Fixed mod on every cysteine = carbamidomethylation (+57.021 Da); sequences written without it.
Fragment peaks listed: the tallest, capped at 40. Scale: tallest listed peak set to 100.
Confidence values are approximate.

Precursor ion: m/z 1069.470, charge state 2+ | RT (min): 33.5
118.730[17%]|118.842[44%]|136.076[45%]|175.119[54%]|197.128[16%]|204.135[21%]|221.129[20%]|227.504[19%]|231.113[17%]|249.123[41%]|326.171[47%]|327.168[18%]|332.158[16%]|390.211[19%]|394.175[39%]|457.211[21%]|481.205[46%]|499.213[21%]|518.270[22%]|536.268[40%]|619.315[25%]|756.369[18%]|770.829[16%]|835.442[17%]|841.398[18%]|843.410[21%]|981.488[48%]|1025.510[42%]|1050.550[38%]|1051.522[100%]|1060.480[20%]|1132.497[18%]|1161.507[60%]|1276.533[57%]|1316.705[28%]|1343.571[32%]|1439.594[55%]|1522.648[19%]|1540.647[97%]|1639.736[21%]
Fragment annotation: {"136.076": "imm Y", "204.135": "y2", "221.129": "a2", "231.113": "b2-H2O", "249.123": "b2", "390.211": "y3", "394.175": "b3-H2O", "481.205": "b4-H2O", "499.213": "b4", "518.270": "y5", "619.315": "y6", "756.369": "y7", "770.829": "y14++", "843.410": "y8", "1161.507": "y11", "1276.533": "y12", "1439.594": "y13", "1522.648": "y14-H2O", "1540.647": "y14"}
Proposed sequence: FTYSVTYDGCTSHTGAWGK (prob. 0.99)
Mods: only the fixed ones; Molecular formula: C95H132N24O31S; Theoretical neutral mass: 2136.9211 Da; Share of listed intensity explained: 49%; Backbone bonds with an ion: 12 of 18; Source protein: Collagen alpha-1(I) chain (COL1A1, P02453); Residues: 1405-1423; Neutral mass: 2136.925 Da; Stretches of unproven order: F1-T2, Y3-S4, G9-T11, G15-A16, G18-K19

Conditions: The origin of the sample is Bos taurus. enzyme=trypsin. Mass spectrometer Q Exactive HF, fragmentation HCD.